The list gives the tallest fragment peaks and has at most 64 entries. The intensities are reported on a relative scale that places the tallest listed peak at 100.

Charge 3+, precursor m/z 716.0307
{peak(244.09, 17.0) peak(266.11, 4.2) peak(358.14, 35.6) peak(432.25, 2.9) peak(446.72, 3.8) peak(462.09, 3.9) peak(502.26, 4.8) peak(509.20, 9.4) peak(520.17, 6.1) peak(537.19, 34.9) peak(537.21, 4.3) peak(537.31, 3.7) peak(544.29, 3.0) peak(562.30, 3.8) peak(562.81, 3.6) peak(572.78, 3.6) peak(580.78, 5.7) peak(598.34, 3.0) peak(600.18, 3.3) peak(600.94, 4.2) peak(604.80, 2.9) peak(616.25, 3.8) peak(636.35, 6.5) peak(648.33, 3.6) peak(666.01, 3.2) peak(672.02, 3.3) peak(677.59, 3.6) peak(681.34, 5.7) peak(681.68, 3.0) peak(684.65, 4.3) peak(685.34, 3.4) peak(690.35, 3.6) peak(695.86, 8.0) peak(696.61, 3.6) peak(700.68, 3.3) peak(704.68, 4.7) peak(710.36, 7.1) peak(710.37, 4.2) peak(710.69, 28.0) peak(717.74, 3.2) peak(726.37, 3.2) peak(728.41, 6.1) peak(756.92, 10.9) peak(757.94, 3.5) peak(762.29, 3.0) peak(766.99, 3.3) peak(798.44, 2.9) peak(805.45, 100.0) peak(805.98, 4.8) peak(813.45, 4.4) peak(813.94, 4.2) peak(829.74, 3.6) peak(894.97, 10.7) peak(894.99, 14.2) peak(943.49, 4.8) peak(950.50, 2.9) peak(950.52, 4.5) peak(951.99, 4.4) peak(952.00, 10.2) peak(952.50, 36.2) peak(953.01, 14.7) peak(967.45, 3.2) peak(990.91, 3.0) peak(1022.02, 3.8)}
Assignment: unknown

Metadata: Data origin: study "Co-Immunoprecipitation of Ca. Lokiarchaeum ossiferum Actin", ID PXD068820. Organism: Candidatus Lokiarchaeum ossiferum. The study asks which proteins interact with the archaeal actin homologue (Lokiactin) in the Asgard archaeon Candidatus Lokiarchaeum ossiferum, as part of work on actin-dependent protrusion dynamics and crawling motility. Formaldehyde-crosslinked enrichment cultures were lysed, and Lokiactin complexes were immunoprecipitated with an anti-Lokiactin antibody, with IgG beads as the negative control, in replicate pull-downs. Proteins were subjected to digestion with trypsin. Spectrometer: timsTOF HT.